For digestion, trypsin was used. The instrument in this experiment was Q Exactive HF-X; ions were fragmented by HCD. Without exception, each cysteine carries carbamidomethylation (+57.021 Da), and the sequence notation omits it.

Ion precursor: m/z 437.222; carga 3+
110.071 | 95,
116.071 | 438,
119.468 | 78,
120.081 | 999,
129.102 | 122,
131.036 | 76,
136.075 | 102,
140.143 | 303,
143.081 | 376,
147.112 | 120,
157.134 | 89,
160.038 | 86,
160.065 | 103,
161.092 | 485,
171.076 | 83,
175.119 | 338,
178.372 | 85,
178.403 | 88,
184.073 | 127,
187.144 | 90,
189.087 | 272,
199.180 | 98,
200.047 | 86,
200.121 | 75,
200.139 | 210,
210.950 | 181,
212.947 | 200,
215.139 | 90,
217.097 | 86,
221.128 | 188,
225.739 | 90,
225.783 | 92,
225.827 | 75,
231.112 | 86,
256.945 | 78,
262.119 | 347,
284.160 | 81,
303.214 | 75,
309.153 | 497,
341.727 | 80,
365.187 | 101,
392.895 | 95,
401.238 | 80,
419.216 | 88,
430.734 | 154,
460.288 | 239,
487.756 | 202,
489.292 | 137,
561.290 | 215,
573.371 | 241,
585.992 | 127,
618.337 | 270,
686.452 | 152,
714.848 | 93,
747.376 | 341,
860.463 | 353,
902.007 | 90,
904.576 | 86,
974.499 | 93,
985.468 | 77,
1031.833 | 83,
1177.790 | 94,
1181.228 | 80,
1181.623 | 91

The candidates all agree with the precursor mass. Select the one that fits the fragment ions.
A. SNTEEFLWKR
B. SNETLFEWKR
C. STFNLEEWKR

Answer: C
Ion matches (b and y): 3 for A, 4 for B and 11 for C.

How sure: 99%
Peaks accounted for:
* 120.081 = immonium F
* 161.092 = a2
* 171.076 = b2-H2O
* 175.119 = y1
* 189.087 = b2
* 303.214 = y2
* 365.187 = y5-H2O 2+
* 430.734 = y6 2+
* 487.756 = y7 2+
* 489.292 = y3
* 561.290 = y8 2+
* 618.337 = y4
* 747.376 = y5
* 860.463 = y6
* 974.499 = y7